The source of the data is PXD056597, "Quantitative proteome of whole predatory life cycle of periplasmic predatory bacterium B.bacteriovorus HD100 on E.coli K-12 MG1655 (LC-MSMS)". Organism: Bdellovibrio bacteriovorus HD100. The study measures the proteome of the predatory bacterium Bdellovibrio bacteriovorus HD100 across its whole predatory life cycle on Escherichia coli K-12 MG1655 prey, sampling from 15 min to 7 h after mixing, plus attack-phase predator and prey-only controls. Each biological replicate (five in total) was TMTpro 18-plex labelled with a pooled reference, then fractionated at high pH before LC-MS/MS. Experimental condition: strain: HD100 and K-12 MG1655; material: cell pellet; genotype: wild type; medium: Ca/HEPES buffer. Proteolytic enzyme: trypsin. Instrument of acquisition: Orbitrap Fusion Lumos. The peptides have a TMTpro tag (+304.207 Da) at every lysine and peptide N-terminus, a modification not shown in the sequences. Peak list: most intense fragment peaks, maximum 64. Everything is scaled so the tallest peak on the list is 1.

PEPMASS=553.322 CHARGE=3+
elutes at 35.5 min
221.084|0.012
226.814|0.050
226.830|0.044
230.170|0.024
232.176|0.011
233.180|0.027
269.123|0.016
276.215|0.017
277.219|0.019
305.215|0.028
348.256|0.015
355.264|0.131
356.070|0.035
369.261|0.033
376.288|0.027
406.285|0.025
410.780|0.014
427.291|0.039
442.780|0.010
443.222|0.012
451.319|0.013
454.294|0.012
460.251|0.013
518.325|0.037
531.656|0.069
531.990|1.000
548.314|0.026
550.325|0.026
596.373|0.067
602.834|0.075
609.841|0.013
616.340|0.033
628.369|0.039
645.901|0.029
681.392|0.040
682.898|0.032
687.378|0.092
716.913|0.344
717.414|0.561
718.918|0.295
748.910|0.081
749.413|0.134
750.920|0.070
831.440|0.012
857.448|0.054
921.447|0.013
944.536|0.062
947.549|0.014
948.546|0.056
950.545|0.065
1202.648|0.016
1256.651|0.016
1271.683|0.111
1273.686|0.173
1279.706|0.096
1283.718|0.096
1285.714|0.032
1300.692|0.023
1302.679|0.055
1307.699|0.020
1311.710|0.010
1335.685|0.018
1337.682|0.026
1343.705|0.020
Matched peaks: y(4) = 460.25 | y(6) = 616.34 | y(7) = 687.38 | y(9) = 921.45 | b(1)²⁺ = 369.26 | b(2)²⁺ = 442.78 | b(5)²⁺ = 550.33 | b(7)²⁺ = 628.37 | y(4)-NH3 = 443.22 | y(9)-CH4SO = 857.45 | parent-CH4SO³⁺ = 531.99 | whole tag = 305.22
Peptide: KM(ox)SAGVGVER
Estimated confidence: 90%
Modified residues: oxidation on M2
Formula: C58[13C]14H126N16[15N]4O21S
Intensity explained: 29%
Cleavages seen: 7 of 9
From protein: Large ribosomal subunit protein bL19 (rplS, Q6ML99)
Location: 66-75
Observed mass: 1656.944 Da
Order not fixed by the main ion series: V8-R10